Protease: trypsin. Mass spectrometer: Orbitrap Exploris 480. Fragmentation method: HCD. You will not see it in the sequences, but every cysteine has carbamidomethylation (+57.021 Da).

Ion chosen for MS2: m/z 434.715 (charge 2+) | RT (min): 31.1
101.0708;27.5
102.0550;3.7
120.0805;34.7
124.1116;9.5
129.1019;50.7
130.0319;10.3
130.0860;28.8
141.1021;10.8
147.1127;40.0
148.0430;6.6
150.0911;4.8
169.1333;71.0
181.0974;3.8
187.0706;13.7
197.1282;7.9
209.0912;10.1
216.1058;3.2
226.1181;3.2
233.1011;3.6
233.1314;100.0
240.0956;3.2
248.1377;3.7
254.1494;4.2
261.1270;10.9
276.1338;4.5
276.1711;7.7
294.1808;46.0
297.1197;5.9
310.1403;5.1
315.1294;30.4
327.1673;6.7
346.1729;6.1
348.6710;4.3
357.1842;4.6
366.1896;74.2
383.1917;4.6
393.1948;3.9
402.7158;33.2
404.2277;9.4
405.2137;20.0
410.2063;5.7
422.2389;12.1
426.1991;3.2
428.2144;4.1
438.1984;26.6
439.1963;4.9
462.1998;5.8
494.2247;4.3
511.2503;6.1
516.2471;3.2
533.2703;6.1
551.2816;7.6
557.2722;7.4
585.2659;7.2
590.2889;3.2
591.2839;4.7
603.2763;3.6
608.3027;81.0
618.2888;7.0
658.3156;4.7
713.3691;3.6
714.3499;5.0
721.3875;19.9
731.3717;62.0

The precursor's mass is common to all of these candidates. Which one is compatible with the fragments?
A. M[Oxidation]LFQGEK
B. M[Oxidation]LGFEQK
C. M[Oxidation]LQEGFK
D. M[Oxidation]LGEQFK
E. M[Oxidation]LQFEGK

The answer is M[Oxidation]LGEQFK, option D.

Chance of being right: 99%
Ions assigned: 147.1127 (y1) | 294.1808 (y2) | 422.2389 (y3) | 551.2816 (y4) | 608.3027 (y5) | 721.3875 (y6) | 261.1270 (b2) | 129.1019 (y1-H2O) | 130.0860 (y1-NH3) | 276.1711 (y2-H2O) | 404.2277 (y3-H2O) | 405.2137 (y3-NH3) | 533.2703 (y4-H2O) | 590.2889 (y5-H2O) | 197.1282 (b2-CH4SO) | 254.1494 (b3-CH4SO) | 383.1917 (b4-CH4SO) | 511.2503 (b5-CH4SO) | 658.3156 (b6-CH4SO) | 233.1314 (a2) | 402.7158 (precursor-CH4SO++) | 426.1991 (precursor-NH3++) | 187.0706 (int. GE) | 248.1377 (int. QF-CO) | 276.1338 (int. QF) | 297.1197 (int. GEQ-H2O) | 315.1294 (int. GEQ) | 428.2144 (int. LGEQ) | 462.1998 (int. GEQF) | 101.0708 (imm(Q)) | 102.0550 (imm(E)) | 120.0805 (imm(F))